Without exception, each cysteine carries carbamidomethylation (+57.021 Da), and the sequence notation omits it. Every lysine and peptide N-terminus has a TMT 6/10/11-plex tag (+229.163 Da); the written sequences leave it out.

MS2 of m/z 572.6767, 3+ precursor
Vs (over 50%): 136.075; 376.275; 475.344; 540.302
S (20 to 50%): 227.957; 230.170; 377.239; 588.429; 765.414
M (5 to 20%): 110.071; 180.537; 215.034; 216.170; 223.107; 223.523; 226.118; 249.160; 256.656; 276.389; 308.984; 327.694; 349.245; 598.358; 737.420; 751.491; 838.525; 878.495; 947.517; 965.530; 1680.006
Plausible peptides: {"FYPQLSYLVK": "secure"}
Modifications: only the fixed ones
Calculated monoisotopic mass: 1715.0064 Da
Matched intensity: 79%
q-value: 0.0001
Explained peaks: 376.275 is y1, 475.344 is y2, 588.429 is y3, 751.491 is y4, 838.525 is y5, 377.239 is b1, 540.302 is b2, 765.414 is b4, 878.495 is b5, 965.530 is b6, 947.517 is b6-18, 349.245 is a1, 737.420 is a4, 226.118 is int PQ, 136.075 is imm Y, 230.170 is intact tag

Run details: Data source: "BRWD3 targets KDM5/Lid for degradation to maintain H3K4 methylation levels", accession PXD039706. organism=Drosophila melanogaster. The study asks how the Cul4-DDB1 substrate receptor BRWD3 controls H3K4 methylation in Drosophila. Anti-HA immunoprecipitates from embryos expressing BRWD3-HA and from Oregon-R control embryos (three biological replicates each) were TMT-labelled, pooled and analysed together to find BRWD3 interactors. Recorded for this sample: material: embryos; time: 18-24 h after egg laying; extract: anti-HA immunoprecipitation; mixed conditions: BRWD3-HA IP and Oregon-R control IP, 3 replicates each. The proteins were cleaved with trypsin. Setup: Orbitrap Fusion, HCD.